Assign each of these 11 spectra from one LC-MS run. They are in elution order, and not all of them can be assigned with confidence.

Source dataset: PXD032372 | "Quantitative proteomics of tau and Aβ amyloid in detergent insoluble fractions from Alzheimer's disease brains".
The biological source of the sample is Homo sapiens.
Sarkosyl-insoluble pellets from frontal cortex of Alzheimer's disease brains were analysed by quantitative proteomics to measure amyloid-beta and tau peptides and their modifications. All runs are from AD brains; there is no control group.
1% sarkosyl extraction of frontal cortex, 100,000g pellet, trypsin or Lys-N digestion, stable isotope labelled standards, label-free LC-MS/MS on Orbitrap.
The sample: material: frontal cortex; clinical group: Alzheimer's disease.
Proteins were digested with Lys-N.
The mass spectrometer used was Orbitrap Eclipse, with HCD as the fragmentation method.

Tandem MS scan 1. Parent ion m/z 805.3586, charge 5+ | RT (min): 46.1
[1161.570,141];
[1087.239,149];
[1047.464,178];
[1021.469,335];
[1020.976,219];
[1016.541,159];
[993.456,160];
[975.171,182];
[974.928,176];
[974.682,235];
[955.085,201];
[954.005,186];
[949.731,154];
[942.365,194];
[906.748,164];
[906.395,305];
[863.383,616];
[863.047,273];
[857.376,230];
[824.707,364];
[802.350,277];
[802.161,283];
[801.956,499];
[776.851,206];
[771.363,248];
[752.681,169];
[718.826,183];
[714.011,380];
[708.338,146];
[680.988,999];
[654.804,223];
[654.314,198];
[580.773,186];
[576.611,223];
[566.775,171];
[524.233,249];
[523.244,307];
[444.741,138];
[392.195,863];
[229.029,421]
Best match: KDSAQRDDMIFEDC[Carbamidomethyl]GDVPSEPKERGDFN[Deamidated]HERGER (0.85)
Error: +0.3 ppm | Matched intensity: 64% | Protein's organism: Homo sapiens | Observed mass: 4021.757 Da
Interpreted peaks: 392.195 (y6²⁺) | 523.244 (y8²⁺) | 524.233 (b9²⁺) | 576.611 (y14³⁺) | 580.773 (b10²⁺) | 654.314 (b11²⁺) | 680.988 (y17³⁺) | 714.011 (y18³⁺) | 718.826 (b12²⁺) | 771.363 (y20³⁺) | 801.956 (p-NH3⁵⁺) | 802.161 (p-NH3⁵⁺ iso1) | 824.707 (y21³⁺) | 863.047 (y22³⁺) | 863.383 (y22³⁺ iso1) | 942.365 (b16²⁺) | 955.085 (b25³⁺) | 1020.976 (y17²⁺) | 1021.469 (y17²⁺ iso1) | 1047.464 (b9)

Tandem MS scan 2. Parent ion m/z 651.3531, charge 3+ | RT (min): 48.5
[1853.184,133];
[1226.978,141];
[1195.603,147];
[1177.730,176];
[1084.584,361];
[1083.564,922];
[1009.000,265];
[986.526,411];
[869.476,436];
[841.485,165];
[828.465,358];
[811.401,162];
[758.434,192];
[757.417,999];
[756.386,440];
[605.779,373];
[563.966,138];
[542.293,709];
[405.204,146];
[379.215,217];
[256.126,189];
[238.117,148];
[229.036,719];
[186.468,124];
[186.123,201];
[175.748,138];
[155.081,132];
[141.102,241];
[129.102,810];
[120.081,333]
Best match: KTSPVE[Carbamidomethyl]GLPGTAPDLEKR (0.15); or [Carbamidomethyl]-KTSPVEGLPGTAPDLEKR (0.10); or K[Carbamidomethyl]TSPVEGLPGTAPDLEKR (0.10)
Localization is not certain.
Observed mass: 1951.037 Da
Interpreted peaks under the best match: 155.081 (int PG) | 379.215 (y6²⁺) | 542.293 (y10²⁺) | 756.386 (b7) | 757.417 (y6) | 828.465 (y7) | 869.476 (b8) | 986.526 (y9) | 1083.564 (y10)

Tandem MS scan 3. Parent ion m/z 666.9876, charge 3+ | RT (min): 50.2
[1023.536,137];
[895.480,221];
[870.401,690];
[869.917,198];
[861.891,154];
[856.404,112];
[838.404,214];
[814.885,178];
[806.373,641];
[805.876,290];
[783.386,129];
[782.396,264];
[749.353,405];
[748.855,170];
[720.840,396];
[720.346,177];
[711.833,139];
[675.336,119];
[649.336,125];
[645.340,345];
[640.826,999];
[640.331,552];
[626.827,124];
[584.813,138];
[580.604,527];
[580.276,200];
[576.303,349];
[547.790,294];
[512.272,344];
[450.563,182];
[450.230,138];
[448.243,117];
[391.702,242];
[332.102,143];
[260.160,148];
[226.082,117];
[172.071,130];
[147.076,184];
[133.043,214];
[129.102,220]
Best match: M[Oxidation]REIVHIQAGQC[Carbamidomethyl]GN[Deamidated]QIGA (0.65); or M[Oxidation]REIVHIQAGQC[Carbamidomethyl]GNQ[Deamidated]IGA (0.15); or M[Oxidation]REIVHIQAGQ[Deamidated]C[Carbamidomethyl]GNQIGA (0.10); or M[Oxidation]REIVHLQAGQ[Deamidated]C[Carbamidomethyl]GNQIGA (0.10)
Observed mass: 1997.941 Da
Interpreted peaks under the best match: 133.043 (imm. C(cam)) | 147.076 (y2) | 260.160 (y3) | 391.702 (b6²⁺) | 448.243 (b7²⁺) | 512.272 (b8²⁺) | 547.790 (b9²⁺) | 576.303 (b10²⁺) | 640.331 (b11²⁺) | 645.340 (b5) | 711.833 (b12-NH3²⁺) | 720.346 (b12²⁺) | 748.855 (b13²⁺) | 782.396 (b6) | 806.373 (b14²⁺) | 861.891 (b15-NH3²⁺) | 870.401 (b15²⁺) | 895.480 (b7) | 1023.536 (b8)

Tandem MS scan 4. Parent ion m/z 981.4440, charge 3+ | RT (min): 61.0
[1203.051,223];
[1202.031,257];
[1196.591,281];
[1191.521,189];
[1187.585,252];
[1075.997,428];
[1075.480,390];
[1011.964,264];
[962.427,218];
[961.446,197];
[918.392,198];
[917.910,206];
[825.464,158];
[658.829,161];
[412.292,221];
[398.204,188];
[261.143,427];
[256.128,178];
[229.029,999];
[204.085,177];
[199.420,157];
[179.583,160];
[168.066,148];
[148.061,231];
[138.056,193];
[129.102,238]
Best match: KAVIKNADMSEEM[Oxidation]QQDSVEC[Carbamidomethyl]ATQALE via the M+1 peak (0.75); or KAVIKNADM[Oxidation]SEEMQQDSVEC[Carbamidomethyl]ATQALE via the M+1 peak (0.10)
Localization is not certain.
Protein's organism: Homo sapiens | Observed mass: 2941.310 Da (M+1 peak)
Interpreted peaks under the best match: 148.061 (y1) | 261.143 (y2) | 412.292 (b4) | 658.829 (b12²⁺) | 917.910 (b16²⁺) | 961.446 (b17²⁺) | 1075.480 (b19²⁺) | 1187.585 (b11)

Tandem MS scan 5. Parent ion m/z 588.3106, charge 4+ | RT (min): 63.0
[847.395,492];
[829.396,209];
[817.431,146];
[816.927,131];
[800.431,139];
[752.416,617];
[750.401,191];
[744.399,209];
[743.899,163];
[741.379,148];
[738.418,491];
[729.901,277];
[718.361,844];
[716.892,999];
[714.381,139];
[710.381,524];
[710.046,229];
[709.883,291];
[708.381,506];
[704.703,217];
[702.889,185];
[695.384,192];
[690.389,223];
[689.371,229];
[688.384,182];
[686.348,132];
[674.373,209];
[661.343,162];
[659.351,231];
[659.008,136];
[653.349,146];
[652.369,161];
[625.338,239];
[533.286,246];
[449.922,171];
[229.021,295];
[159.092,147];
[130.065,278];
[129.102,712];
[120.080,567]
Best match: KGRGLSLSRFSWGAEGQRPGFG (0.90)
Error: +1.8 ppm | Matched intensity: 55% | Protein's organism: Homo sapiens | Observed mass: 2349.213 Da
Interpreted peaks: 120.080 (imm. F) | 159.092 (imm. W) | 533.286 (y5) | 661.343 (y6) | 688.384 (b12²⁺) | 708.381 (b13-NH3²⁺) | 710.046 (b20³⁺) | 710.381 (b20³⁺ iso1) | 716.892 (b13²⁺) | 718.361 (y7) | 741.379 (y21³⁺) | 743.899 (b14-NH3²⁺) | 744.399 (b14-NH3²⁺ iso1) | 752.416 (b14²⁺) | 816.927 (b15²⁺) | 817.431 (b15²⁺ iso1) | 829.396 (y8-H2O) | 847.395 (y8)

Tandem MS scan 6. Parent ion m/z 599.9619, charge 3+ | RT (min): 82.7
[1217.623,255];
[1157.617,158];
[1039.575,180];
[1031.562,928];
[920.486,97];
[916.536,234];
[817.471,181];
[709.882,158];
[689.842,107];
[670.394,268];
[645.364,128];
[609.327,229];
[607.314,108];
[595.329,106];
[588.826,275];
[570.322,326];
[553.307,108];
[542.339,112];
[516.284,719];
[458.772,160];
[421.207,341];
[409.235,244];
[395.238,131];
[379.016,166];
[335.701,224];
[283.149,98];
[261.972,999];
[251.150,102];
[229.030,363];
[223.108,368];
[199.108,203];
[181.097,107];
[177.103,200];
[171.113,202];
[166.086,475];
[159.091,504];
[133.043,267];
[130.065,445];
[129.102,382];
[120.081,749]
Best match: [Carbamyl]-KRTIQFVDWC[Carbamidomethyl]PTGF (0.30)
Observed mass: 1796.864 Da
Interpreted peaks: 120.081 (imm. F) | 133.043 (imm. C(cam)) | 159.091 (imm. W) | 166.086 (y1) | 171.113 (int PT-CO) | 181.097 (int PT-H2O) | 199.108 (int PT) | 223.108 (y2) | 335.701 (b5²⁺) | 409.235 (b6²⁺) | 421.207 (y4) | 458.772 (b7²⁺) | 516.284 (b8²⁺) | 542.339 (b4) | 609.327 (b9²⁺) | 670.394 (b5) | 817.471 (b6) | 916.536 (b7) | 1031.562 (b8) | 1217.623 (b9)

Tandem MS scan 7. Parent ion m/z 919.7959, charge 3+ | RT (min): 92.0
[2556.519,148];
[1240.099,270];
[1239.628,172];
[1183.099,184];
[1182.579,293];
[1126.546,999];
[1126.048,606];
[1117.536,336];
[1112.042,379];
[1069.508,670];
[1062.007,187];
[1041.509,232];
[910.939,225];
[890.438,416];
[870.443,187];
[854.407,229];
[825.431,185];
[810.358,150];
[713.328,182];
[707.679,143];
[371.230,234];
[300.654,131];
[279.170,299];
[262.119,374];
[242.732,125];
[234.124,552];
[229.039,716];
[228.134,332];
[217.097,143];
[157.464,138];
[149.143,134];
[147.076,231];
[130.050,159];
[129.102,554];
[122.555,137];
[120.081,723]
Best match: KIEPELDGSAQVTSHDASTNGLINFI via the M+1 peak (0.85)
Matched intensity: 42% | Protein's organism: Homo sapiens | Observed mass: 2756.366 Da (M+1 peak)
Interpreted peaks: 120.081 (imm. F) | 279.170 (y2) | 371.230 (b3) | 825.431 (b7) | 854.407 (b16²⁺) | 1069.508 (b21²⁺) | 1117.536 (b22-NH3²⁺) | 1126.048 (b22²⁺) | 1126.546 (b22²⁺ iso1) | 1182.579 (b23²⁺) | 1239.628 (b24²⁺)

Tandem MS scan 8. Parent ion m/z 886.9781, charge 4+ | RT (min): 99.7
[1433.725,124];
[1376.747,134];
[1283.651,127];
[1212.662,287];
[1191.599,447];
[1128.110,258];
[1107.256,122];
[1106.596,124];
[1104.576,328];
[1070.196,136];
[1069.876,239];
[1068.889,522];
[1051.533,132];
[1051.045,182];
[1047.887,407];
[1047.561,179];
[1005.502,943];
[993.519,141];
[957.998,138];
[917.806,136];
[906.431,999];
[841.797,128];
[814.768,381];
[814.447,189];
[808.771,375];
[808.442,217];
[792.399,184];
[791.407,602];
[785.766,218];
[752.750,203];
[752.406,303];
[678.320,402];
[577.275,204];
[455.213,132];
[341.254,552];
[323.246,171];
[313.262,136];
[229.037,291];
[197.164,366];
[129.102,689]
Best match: KVIPELNGKLTGM[Oxidation]AFRVPTAN[Deamidated]VSVVDLTC[Carbamidomethyl]RLE (0.60); or KVIPELN[Deamidated]GKLTGM[Oxidation]AFRVPTANVSVVDLTC[Carbamidomethyl]RLE (0.15)
Localization is not certain.
Observed mass: 3543.883 Da
Interpreted peaks under the best match: 313.262 (a3) | 323.246 (b3-H2O) | 341.254 (b3) | 577.275 (y4) | 678.320 (y5) | 752.406 (b21³⁺) | 791.407 (y6) | 808.442 (b15²⁺) | 814.447 (b23³⁺) | 906.431 (y7) | 917.806 (y25³⁺) | 993.519 (y27³⁺) | 1005.502 (y8) | 1068.889 (y29³⁺) | 1104.576 (y9) | 1128.110 (b21²⁺) | 1191.599 (y10) | 1212.662 (b23-NH3²⁺) | 1283.651 (y23²⁺)

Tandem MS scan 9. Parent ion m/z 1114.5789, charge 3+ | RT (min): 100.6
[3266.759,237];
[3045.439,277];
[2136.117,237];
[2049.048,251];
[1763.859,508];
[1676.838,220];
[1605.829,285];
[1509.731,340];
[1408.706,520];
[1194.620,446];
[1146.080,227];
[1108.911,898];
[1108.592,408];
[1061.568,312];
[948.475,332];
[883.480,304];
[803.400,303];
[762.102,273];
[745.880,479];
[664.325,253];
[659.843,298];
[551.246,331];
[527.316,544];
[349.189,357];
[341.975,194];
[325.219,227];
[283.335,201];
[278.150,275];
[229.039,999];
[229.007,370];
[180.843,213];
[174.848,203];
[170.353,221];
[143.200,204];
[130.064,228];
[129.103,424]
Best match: KPVTTPEEIAQVATISAN[Deamidated]GDKEIGNIISDAMK (0.85)
Error: +2.3 ppm | Matched intensity: 55% | Protein's organism: Homo sapiens | Observed mass: 3340.715 Da
Interpreted peaks: 129.103 (y1-H2O) | 278.150 (y2) | 325.219 (b3) | 349.189 (y3) | 527.316 (b5) | 551.246 (y5) | 659.843 (y12²⁺) | 664.325 (y6) | 745.880 (y14²⁺) | 803.400 (y15²⁺) | 948.475 (y9) | 1061.568 (y10) | 1108.592 (p-H2O³⁺) | 1108.911 (p-NH3³⁺) | 1194.620 (b11) | 1676.838 (y16) | 1763.859 (y17) | 2049.048 (y20)

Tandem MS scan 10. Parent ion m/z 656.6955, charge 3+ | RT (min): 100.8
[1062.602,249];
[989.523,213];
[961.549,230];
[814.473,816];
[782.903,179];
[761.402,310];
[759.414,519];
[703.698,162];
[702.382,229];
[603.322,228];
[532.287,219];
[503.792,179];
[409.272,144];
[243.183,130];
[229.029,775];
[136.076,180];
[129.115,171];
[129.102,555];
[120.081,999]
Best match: RIFDAVGFTFPNRLLTT (0.99)
Error: +0.9 ppm | Matched intensity: 64% | Protein's organism: Homo sapiens | Observed mass: 1967.065 Da
Interpreted peaks: 120.081 (imm. F) | 129.115 (a1) | 532.287 (b4) | 603.322 (b5) | 702.382 (b6) | 759.414 (b7) | 761.402 (b13²⁺) | 814.473 (y7) | 961.549 (y8) | 989.523 (b9-H2O) | 1062.602 (y9)

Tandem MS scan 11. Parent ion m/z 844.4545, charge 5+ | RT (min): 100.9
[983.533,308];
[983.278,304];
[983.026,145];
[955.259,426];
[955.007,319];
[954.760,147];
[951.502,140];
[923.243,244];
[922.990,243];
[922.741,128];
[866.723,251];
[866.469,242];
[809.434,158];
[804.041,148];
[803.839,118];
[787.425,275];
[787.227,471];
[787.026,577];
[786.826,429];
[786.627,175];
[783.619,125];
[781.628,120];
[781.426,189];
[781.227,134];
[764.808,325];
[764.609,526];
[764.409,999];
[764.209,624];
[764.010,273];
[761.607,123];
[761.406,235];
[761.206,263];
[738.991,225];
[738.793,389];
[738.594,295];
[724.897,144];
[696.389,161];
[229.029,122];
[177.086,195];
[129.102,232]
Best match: unknown
Observed mass: 4217.236 Da